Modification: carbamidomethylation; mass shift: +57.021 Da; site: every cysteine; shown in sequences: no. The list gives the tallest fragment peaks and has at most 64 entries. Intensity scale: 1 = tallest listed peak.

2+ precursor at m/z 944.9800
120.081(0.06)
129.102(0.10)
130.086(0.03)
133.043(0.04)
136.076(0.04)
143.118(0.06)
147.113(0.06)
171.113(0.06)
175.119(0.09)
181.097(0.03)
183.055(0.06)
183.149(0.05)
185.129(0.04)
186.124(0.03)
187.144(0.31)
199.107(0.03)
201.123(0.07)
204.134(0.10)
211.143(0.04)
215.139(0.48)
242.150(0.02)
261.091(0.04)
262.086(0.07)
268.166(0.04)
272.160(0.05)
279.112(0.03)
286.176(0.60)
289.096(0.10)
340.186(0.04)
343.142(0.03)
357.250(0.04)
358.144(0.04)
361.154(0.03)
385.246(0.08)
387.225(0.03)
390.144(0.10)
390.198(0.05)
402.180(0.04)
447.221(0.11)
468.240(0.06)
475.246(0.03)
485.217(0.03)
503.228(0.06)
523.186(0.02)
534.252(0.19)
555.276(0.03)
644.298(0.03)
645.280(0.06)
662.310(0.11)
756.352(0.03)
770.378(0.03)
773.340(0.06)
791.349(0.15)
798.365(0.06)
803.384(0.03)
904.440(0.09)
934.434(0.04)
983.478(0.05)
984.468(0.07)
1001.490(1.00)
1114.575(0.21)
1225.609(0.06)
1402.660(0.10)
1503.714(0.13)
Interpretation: TLAGNEVQSLTLDKEDR [0.70]
Neutral mass: 1887.945 Da
Assignments: 175.119 y1, 187.144 a2, 215.139 b2, 242.150 internal LAG, 268.166 b3-H2O, 286.176 b3, 644.298 y5-H2O, 645.280 y5-NH3, 662.310 y5, 1114.575 b11

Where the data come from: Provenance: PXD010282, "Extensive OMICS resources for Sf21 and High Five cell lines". Organisms in this study: Spodoptera frugiperda and Trichoplusia ni. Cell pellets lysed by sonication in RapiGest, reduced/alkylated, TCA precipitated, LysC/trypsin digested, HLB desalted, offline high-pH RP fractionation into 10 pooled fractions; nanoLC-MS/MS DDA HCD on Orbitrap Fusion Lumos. Sample conditions: strain: Sf21; material: cells; extract: tryptic peptides, high pH reversed-phase prefractionated; method: MaxQuant Andromeda peak list, HCD FTMS. Enzyme used for proteolysis: trypsin. Fragment peaks have been charge-reduced to 1+ wherever their charge could be determined.